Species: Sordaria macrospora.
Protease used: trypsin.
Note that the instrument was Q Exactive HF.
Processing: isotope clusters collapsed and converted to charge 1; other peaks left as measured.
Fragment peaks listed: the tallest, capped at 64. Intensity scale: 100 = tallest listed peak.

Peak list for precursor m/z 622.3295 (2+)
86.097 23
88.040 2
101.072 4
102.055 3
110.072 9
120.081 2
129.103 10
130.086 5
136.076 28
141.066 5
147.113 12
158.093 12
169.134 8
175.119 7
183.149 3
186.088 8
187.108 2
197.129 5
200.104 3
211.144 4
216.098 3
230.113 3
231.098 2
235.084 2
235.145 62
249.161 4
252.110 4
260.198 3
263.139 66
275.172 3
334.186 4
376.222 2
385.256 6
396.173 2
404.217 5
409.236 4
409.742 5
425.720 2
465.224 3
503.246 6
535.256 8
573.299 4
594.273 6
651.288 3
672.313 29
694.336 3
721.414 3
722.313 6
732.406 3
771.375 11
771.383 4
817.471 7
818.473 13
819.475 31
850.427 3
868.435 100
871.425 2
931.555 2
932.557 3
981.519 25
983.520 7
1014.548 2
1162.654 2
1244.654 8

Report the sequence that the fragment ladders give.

Precursor (2+) at m/z 622.3295: neutral mass 1242.644 Da.

y ladder, read from the C-terminal end, beginning with water plus a proton (19.018):
y1 147.113: +128.095 = K
y(n) 275.172: +128.059 = a gap that could be Q, or A + G
y(n) 404.217: +129.045 = E
y(n) 535.256: +131.039 = M
y(n) 672.313: +137.057 = H
y(n) 771.383: +99.070 = V
y(n) 868.435: +97.052 = P
y(n) 981.519: +113.084 = L/I
Remaining mass between the last y ion and MH+: 262.13 = a gap that could be V + Y

The b series goes from the N-terminus, and its starting value is a proton (1.007):
b2 263.139: +262.132 = a gap that could be V + Y
b3 376.222: +113.083 = L/I

The steps fix [gap 262.132]LPVHME[gap 128.059]K, where a mass stands for residues that they leave open. Leu and Ile weigh the same, so both are written L.

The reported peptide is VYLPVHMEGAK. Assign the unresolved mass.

Gap 262.132 -> VY (262.132)
Gap 128.059 -> GA (128.059)
The peptide's calculated mass is 1242.643 Da.

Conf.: 99%
Annotation:
mz,ion
868.44,y8
263.14,b2
235.15,a2
672.31,y6
136.08,Imm-Y
981.52,y9
86.10,Imm-L/I
147.11,y1
129.10,y1-H2O
110.07,Imm-H
535.26,y5
169.13,int(PV-CO)
594.27,int(PVHME)
197.13,int(PV)
130.09,y1-NH3
404.22,y4
771.38,y7
334.19,int(PVH)
211.14,int(LP)
102.06,Imm-E
275.17,y3
651.29,int(PVHMEG)
183.15,int(LP-CO)
850.43,y8-H2O
425.72,y8-H2O^2+
376.22,b3